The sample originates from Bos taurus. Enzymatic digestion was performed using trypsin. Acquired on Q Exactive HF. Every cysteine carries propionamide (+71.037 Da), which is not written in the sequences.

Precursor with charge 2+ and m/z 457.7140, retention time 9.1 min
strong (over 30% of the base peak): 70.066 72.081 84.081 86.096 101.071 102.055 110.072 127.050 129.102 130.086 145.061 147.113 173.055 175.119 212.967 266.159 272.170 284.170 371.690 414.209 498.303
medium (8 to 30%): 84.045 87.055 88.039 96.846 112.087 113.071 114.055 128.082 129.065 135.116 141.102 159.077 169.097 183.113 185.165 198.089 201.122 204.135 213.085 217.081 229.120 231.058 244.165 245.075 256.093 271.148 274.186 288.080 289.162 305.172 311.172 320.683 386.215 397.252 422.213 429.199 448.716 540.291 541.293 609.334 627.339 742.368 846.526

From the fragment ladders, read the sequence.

The neutral mass is 913.413 Da for the 2+ precursor at m/z 457.7140.

Beginning at water plus a proton (19.018), read the y ions from the C-terminus:
y1 147.113: +128.095 = K
y2 284.170: +137.057 = H
y3 397.252: +113.082 = L/I
y4 498.303: +101.051 = T
y5 627.339: +129.036 = E
y6 742.368: +115.029 = D
What is left from the last y ion to MH+: 172.05 = a gap, perhaps D + G

b ions, from the N-terminus, starting at a proton (1.007):
b2 173.055: +172.048 = a gap, perhaps D + G
b3 288.080: +115.025 = D

Partial sequence: (172.048 Da)DETLHK. L is written for L/I.

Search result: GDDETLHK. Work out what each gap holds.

GD weighs 172.048, for the gap of 172.048.
The peptide's calculated mass is 913.414 Da.

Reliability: very strong
Assigned peaks:
147.113 → y1
284.170 → y2
397.252 → y3
498.303 → y4
627.339 → y5
742.368 → y6
371.690 → y6(2+)
429.199 → y7(2+)
173.055 → b2
288.080 → b3
129.102 → y1-H2O
130.086 → y1-NH3
266.159 → y2-H2O
609.334 → y5-H2O
305.172 → y5-H2O(2+)
145.061 → a2
448.716 → p-H2O(2+)
84.045 → imm(E-H2O)
84.081 → imm(K-NH3)
86.096 → imm(L/I)
88.039 → imm(D)
102.055 → imm(E)
110.072 → imm(H)